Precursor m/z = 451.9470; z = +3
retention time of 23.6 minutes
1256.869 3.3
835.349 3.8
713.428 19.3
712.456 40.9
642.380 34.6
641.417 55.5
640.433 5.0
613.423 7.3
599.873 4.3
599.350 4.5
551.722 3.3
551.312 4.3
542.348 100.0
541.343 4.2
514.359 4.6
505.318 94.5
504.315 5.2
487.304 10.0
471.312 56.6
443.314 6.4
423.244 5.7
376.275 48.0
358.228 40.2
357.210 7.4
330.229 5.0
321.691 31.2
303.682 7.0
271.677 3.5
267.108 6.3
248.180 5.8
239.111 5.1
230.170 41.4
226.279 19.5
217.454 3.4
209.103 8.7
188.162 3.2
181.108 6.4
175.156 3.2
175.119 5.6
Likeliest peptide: (tmt)-QLAVAHEK(tmt) 0.99
Modifications: a TMT 6/10/11-plex tag on the N-terminus and a TMT 6/10/11-plex tag on K8
Elemental formula: C55[13C]8H106N14[15N]2O16
Monoisotopic mass: 1352.8182 Da
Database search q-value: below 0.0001
Precursor neutral mass: 1352.819 Da
Order not shown by the fragments: none
Matched peaks:
376.275,y1
505.318,y2
642.380,y3
321.691,y3++
357.210,y4++
358.228,b1
471.312,b2
542.348,b3
641.417,b4
712.456,b5
487.304,y2-H2O
443.314,a2
514.359,a3
613.423,a4
181.108,AH-CO internal
209.103,AH internal
239.111,HE-CO internal
267.108,HE internal
230.170,cleaved tag

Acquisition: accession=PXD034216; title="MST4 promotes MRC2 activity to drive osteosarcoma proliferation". Material from Homo sapiens was analysed. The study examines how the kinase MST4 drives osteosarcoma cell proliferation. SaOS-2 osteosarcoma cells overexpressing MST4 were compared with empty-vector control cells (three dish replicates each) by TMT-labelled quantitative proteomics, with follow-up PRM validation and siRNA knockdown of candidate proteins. Conditions of this sample: strain: SaOS-2; material: osteosarcoma cells; tmt mix: MST4 overexpression and empty vector control, three replicates each. Digestion of the proteins employed trypsin. Mass spectrometer Orbitrap Fusion, fragmentation HCD.